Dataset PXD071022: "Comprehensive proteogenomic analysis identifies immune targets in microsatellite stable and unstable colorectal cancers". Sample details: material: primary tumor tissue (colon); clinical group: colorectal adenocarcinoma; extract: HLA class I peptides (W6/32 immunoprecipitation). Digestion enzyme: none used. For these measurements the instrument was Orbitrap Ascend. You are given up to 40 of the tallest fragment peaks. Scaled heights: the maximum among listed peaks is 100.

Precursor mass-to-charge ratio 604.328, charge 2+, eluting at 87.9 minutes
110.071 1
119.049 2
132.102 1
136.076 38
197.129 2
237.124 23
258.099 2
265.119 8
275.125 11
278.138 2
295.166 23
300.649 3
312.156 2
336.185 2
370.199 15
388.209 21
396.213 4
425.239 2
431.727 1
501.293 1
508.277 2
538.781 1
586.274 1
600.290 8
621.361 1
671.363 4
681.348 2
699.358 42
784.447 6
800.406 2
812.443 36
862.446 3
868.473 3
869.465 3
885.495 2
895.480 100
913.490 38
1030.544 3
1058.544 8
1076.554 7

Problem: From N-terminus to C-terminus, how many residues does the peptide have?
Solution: The peptide is 10 residues long.

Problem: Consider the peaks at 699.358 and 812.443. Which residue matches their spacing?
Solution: Measured gap 113.085 versus residue mass 113.084: a match to leucine or isoleucine (L/I).

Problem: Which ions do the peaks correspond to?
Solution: immonium H at 110.071, y1 at 132.102, immonium Y at 136.076, TY-CO internal at 237.124, TY internal at 265.119, b2 at 275.125, y2 at 295.166, b5 2+ at 300.649, PDV internal at 312.156, b3-H2O at 370.199, b3 at 388.209, y3 at 396.213, IPDV internal at 425.239, b9 2+ at 538.781, b5 at 600.290, a6 at 671.363, b6-H2O at 681.348, b6 at 699.358, a7 at 784.447, b7 at 812.443, a8 at 885.495, b8-H2O at 895.480, b8 at 913.490, b9-H2O at 1058.544, b9 at 1076.554

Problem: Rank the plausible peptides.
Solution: HHIPDVITYL
How sure: 0.99

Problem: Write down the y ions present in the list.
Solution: y1, y2 and y3.

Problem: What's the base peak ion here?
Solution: m/z 895.480 represents b8-H2O, namely the first 8 residues (HHIPDVIT), charge 1+ after loss of water.

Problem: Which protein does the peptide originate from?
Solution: Squalene synthase (FDFT1, P37268), residues 268 to 277.